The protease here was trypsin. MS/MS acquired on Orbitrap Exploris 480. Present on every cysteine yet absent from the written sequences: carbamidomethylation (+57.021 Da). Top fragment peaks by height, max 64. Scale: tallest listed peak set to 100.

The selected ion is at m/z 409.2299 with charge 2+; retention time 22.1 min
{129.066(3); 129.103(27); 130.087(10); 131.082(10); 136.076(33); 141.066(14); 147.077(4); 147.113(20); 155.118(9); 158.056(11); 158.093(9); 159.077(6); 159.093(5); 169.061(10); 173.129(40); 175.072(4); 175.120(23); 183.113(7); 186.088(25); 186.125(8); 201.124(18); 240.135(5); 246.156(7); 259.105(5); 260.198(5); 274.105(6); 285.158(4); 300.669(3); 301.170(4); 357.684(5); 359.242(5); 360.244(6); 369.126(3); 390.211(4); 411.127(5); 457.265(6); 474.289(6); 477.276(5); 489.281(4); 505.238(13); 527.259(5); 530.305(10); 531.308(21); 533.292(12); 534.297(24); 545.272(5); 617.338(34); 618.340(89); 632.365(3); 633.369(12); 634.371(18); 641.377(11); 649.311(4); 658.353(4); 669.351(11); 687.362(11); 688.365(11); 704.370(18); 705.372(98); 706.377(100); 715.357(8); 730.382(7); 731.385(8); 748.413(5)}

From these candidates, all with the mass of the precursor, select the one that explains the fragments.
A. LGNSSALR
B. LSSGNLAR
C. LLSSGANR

Option B. Ion types: b and y; matched: 4 for A, 7 for B and 2 for C.

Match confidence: 99%
Peak annotations:
mz,ion
158.093,y1-NH3
173.129,a2
175.120,y1
183.113,b2-H2O
201.124,b2
246.156,y2
359.242,y3
530.305,y5
617.338,y6
704.370,y7